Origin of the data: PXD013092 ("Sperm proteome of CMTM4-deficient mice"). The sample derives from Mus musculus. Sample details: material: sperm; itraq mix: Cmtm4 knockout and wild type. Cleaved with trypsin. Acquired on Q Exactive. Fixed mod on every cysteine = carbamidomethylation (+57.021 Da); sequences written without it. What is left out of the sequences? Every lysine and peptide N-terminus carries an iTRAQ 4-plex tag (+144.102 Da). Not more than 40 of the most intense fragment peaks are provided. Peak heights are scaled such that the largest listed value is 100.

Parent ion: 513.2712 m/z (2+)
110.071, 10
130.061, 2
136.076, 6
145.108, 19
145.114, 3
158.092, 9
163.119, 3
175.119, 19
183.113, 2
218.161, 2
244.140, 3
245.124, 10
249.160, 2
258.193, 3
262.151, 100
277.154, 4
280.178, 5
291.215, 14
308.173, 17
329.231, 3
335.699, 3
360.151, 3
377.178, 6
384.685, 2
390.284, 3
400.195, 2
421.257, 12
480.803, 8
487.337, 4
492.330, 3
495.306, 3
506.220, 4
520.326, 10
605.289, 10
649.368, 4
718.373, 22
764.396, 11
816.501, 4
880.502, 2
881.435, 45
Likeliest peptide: YLVEDSR
Confidence in the match: 99%
Also possible: -
Modifications: only the fixed ones
Elemental formula: C42[13C]3H72N11[15N]O15
Mass error: -3.2 ppm
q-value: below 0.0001
Species: Mus musculus
Precursor neutral mass: 1024.528 Da
Peak identities: 136.076 -> Y immonium | 145.108 -> tag ion | 158.092 -> y1-NH3 | 175.119 -> y1 | 244.140 -> y2-H2O | 245.124 -> y2-NH3 | 262.151 -> y2 | 280.178 -> a1 | 308.173 -> b1 | 360.151 -> y3-NH3 | 377.178 -> y3 | 421.257 -> b2 | 492.330 -> a3 | 506.220 -> y4 | 520.326 -> b3 | 605.289 -> y5 | 649.368 -> b4 | 718.373 -> y6 | 764.396 -> b5